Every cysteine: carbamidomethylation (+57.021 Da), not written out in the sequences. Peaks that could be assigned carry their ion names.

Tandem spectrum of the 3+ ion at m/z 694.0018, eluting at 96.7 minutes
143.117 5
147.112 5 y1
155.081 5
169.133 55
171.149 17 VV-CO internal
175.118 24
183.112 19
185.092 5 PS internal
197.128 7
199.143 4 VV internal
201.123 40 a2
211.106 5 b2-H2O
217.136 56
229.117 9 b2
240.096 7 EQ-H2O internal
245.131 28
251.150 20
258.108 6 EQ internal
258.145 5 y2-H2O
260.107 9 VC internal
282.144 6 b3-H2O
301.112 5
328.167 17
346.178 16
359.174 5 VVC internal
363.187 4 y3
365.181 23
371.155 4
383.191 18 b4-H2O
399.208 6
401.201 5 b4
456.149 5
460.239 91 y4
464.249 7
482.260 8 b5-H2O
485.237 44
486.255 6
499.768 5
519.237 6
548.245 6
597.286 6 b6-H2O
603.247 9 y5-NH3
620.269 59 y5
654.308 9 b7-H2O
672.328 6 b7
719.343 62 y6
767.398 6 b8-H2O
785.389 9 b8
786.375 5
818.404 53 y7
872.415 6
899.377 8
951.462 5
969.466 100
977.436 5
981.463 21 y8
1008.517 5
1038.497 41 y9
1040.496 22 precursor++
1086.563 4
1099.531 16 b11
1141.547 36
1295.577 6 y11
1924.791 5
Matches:
- EVATVDGLEQGYVVCPSEK	99%
Modified residues: only the fixed ones | Chemical formula: C89H142N22O33S | Precursor error: +0.3 ppm | Bond coverage: 12 of 18 | Neutral mass: 2078.984 Da | Stretches of unproven order: E1-V2, A3-T4, V5-G7, E9-Q10, S17-E18

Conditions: Source species: Mus musculus. Cleavage enzyme: trypsin. Source instrument: Q Exactive Plus.